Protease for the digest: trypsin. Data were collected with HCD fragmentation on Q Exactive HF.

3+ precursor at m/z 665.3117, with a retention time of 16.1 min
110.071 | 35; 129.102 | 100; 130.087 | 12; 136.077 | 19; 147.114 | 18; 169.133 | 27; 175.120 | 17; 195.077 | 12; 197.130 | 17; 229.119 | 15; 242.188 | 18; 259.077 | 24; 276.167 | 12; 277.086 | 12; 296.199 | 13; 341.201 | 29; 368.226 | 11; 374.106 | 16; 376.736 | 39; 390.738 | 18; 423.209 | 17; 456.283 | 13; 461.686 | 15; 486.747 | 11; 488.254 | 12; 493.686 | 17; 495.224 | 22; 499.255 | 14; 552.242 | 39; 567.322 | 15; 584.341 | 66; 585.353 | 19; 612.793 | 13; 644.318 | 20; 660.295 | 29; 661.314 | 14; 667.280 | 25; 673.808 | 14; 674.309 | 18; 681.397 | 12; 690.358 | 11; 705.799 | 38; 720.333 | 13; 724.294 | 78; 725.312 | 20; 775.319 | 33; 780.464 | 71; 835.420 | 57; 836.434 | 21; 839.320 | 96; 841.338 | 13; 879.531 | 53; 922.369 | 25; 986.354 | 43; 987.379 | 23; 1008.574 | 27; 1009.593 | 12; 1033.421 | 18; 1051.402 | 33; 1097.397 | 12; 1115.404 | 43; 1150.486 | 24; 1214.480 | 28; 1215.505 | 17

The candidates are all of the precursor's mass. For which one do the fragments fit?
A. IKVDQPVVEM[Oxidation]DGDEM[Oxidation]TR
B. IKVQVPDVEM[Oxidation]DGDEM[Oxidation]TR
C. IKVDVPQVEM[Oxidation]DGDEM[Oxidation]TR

The answer is A, IKVDQPVVEM[Oxidation]DGDEM[Oxidation]TR. How many b and y ions match? 21 for A, 16 for B and 17 for C.

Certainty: 0.99
Fragment assignments: 175.120: y1 | 276.167: y2 | 423.209: y3 | 552.242: y4 | 667.280: y5 | 724.294: y6 | 839.320: y7 | 986.354: y8 | 493.686: y8^2+ | 1115.404: y9 | 1214.480: y10 | 705.799: y12^2+ | 242.188: b2 | 456.283: b4 | 584.341: b5 | 681.397: b6 | 341.201: b6^2+ | 780.464: b7 | 390.738: b7^2+ | 879.531: b8 | 1008.574: b9 | 660.295: y6-64 | 775.319: y7-64 | 461.686: y8-64^2+ | 1051.402: y9-64 | 1097.397: y9-18 | 567.322: b5-17 | 169.133: int(PV-28) | 197.130: int(PV) | 229.119: int(VE) | 259.077: int(EM[Oxidation]-18) | 277.086: int(EM[Oxidation]) | 296.199: int(PVV)